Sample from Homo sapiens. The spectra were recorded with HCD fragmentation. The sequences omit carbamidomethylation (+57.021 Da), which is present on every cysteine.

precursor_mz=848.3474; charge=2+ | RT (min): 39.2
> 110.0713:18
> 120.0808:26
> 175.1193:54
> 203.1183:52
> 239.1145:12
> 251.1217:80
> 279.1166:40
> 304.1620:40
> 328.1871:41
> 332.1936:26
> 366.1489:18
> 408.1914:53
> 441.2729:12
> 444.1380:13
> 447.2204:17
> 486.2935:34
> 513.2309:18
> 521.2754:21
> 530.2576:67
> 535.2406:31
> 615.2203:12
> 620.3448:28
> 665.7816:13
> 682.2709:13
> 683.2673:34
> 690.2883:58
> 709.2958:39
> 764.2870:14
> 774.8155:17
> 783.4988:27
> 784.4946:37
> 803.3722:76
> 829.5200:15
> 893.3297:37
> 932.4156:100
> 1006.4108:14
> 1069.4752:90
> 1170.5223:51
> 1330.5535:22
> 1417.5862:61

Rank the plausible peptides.
FMSCTHELCPEER (near certain, 99%)

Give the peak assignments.
immonium H 110.0713
immonium F 120.0808
y1 175.1193
internal TH 239.1145
a2 251.1217
b2 279.1166
y2 304.1620
b3 366.1489
y4-NH3 513.2309
y4 530.2576
y8++ 535.2406
y10++ 665.7816
y5 690.2883
y11++ 709.2958
b6 764.2870
y12++ 774.8155
y6 803.3722
b7 893.3297
y7 932.4156
b8 1006.4108
y8 1069.4752
y9 1170.5223
y10 1330.5535
y11 1417.5862

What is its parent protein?
Nck-associated protein 1 (NCKAP1, Q9Y2A7), residues 576 to 588.

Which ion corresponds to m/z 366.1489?
You are looking at b3 at m/z 366.1489, which corresponds to the first 3 residues (FMS), charge 1+.